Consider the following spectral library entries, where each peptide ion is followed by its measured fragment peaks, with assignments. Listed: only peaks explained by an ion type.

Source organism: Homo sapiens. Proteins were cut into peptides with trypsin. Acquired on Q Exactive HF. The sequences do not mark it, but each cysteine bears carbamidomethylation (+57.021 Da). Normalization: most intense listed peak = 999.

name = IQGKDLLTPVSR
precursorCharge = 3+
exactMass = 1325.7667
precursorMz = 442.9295
* 169.134: 83 [int(PV-CO)]
* 175.119: 220 [y(1)]
* 186.123: 40 [int(GK)]
* 197.129: 80 [int(PV)]
* 201.124: 48 [int(DL-CO)]
* 229.117: 50 [int(DL)]
* 229.640: 352 [y(4) 2+]
* 242.150: 70 [b(2)]
* 245.125: 43 [y(2)-NH3]
* 262.149: 122 [y(2)]
* 301.150: 56 [int(GKD)]
* 361.220: 225 [y(3)]
* 441.246: 63 [y(4)-NH3]
* 458.271: 999 [y(4)]
* 559.322: 257 [y(5)]
* 654.395: 50 [y(6)-H2O]
* 655.381: 49 [b(6)]
* 672.401: 156 [y(6)]
* 785.488: 168 [y(7)]
* 900.516: 67 [y(8)]
Estimated probability: 99%

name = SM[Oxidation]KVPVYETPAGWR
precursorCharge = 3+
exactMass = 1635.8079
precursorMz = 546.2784
* 102.056: 70 [E immonium]
* 136.076: 829 [Y immonium]
* 159.091: 63 [W immonium]
* 169.133: 111 [int(VP-CO)]
* 175.119: 325 [y(1)]
* 197.129: 106 [int(VP)]
* 235.075: 90 [b(2)]
* 293.112: 73 [int(YE)]
* 293.659: 326 [y(5) 2+]
* 398.239: 66 [b(4)-CH4SO]
* 418.217: 115 [y(3)]
* 462.235: 97 [b(4)]
* 489.255: 301 [y(4)]
* 586.311: 999 [y(5)]
* 687.355: 142 [y(6)]
* 816.401: 125 [y(7)]
* 961.456: 68 [y(8)-H2O]
Estimated probability: 99%

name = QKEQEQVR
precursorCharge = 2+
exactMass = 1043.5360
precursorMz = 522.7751
* 175.119: 247 [y(1)]
* 239.150: 300 [b(2)-H2O]
* 240.134: 267 [b(2)-NH3]
* 513.772: 999 [prec-H2O 2+]
* 514.266: 533 [b(4)]
* 531.287: 170 [y(4)]
* 659.349: 484 [y(5)]
* 788.385: 913 [y(6)]
Estimated probability: 99%

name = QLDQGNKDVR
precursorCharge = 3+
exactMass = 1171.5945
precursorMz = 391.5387
* 101.072: 74 [a(1)]
* 112.088: 21 [R-NH3 immonium]
* 158.093: 23 [y(1)-NH3]
* 175.119: 240 [y(1)]
* 214.157: 28 [a(2)]
* 224.139: 79 [b(2)-H2O]
* 225.124: 70 [b(2)-NH3]
* 244.094: 29 [int(DQ)]
* 250.646: 21 [y(4)-NH3 2+]
* 257.162: 22 [y(2)-NH3]
* 274.188: 999 [y(2)]
* 339.167: 113 [b(3)-H2O]
* 340.153: 21 [b(3)-NH3]
* 344.690: 37 [y(6) 2+]
* 389.213: 189 [y(3)]
* 399.715: 92 [y(7)-H2O 2+]
* 400.207: 203 [y(7)-NH3 2+]
* 415.194: 28 [int(GNKD)]
* 441.210: 19 [b(8)-H2O 2+]
* 466.233: 69 [y(8) 2+]
* 524.247: 31 [b(5)-H2O]
* 688.377: 119 [y(6)]
Estimated probability: 99%

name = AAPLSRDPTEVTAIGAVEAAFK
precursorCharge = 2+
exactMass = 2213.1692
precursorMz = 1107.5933
* 120.082: 200 [F immonium]
* 129.102: 163 [y(1)-H2O]
* 147.113: 545 [y(1)]
* 294.180: 999 [y(2)]
* 300.157: 186 [int(AVE)]
* 365.219: 607 [y(3)]
* 436.254: 934 [y(4)]
* 565.297: 664 [y(5)]
* 596.347: 148 [b(6)]
* 610.820: 195 [b(12)-H2O 2+]
* 619.825: 206 [b(12) 2+]
* 646.337: 722 [b(13)-H2O 2+]
* 655.340: 205 [b(13) 2+]
* 664.365: 290 [y(6)]
* 711.379: 960 [b(7)]
* 731.891: 146 [b(15)-NH3 2+]
* 740.389: 510 [b(15) 2+]
* 775.907: 233 [b(16) 2+]
* 792.427: 294 [y(8)]
* 1036.551: 158 [y(20) 2+]
* 1038.514: 600 [b(10)]
* 1137.579: 477 [b(11)]
* 1309.669: 476 [b(13)]
* 1394.754: 198 [a(14)]
* 1422.762: 251 [b(14)]
* 1479.753: 161 [b(15)]
Estimated probability: 99%